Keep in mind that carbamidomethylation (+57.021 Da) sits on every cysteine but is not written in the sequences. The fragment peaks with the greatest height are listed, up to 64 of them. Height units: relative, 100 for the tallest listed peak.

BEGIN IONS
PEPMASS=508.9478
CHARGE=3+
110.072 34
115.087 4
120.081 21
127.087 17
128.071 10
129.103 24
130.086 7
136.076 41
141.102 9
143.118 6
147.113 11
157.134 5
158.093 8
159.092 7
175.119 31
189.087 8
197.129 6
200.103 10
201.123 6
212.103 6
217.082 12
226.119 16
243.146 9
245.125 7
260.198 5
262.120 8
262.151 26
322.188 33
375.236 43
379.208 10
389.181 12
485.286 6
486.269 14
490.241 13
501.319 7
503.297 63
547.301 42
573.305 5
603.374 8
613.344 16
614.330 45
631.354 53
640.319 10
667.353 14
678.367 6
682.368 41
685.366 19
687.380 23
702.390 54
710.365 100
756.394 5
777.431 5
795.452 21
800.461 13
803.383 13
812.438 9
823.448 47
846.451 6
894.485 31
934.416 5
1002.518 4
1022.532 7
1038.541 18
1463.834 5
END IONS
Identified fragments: {"710.365": "b6", "503.297": "y4", "702.390": "y6", "631.354": "y5", "823.448": "b7", "614.330": "y5-NH3", "375.236": "y3", "547.301": "b5", "136.076": "imm(Y)", "682.368": "a6", "110.072": "imm(H)", "322.188": "b3", "894.485": "b8", "175.119": "y1", "262.151": "y2", "795.452": "a7", "685.366": "y6-NH3", "613.344": "y5-H2O", "226.119": "internal PQ", "486.269": "y4-NH3", "667.353": "b12-NH3²⁺", "389.181": "internal PQY", "200.103": "internal AQ", "243.146": "y4-H2O²⁺", "158.093": "y1-NH3", "245.125": "y2-NH3", "485.286": "y4-H2O", "201.123": "internal IS", "157.134": "a2", "573.305": "internal PQYLA"}
Assignment: AIHPQYLAQQISR [firm]
Mass error: +0.5 ppm
Share of listed intensity explained: 72%
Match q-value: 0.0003
Source protein: Pyruvate dehydrogenase [ubiquinone] (poxB, A0A7H8UIT5)
Protein positions: 356-368
Organism: Enterobacter cloacae
Order not fixed by the main ion series: A1-H3, P4-Q5

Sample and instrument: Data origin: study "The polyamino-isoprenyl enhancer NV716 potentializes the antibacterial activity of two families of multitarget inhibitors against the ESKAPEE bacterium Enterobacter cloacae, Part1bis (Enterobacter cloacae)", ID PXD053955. The sample under study is from Enterobacter cloacae. Experimental condition: strain: ATCC 23355; material: cell lysate; extract: streptavidin enrichment of click-labelled proteins. Digestion of the proteins employed trypsin. The experiment used Q Exactive Plus as its mass spectrometer. Fragments with a clear isotope pattern were recalculated as singly charged ions.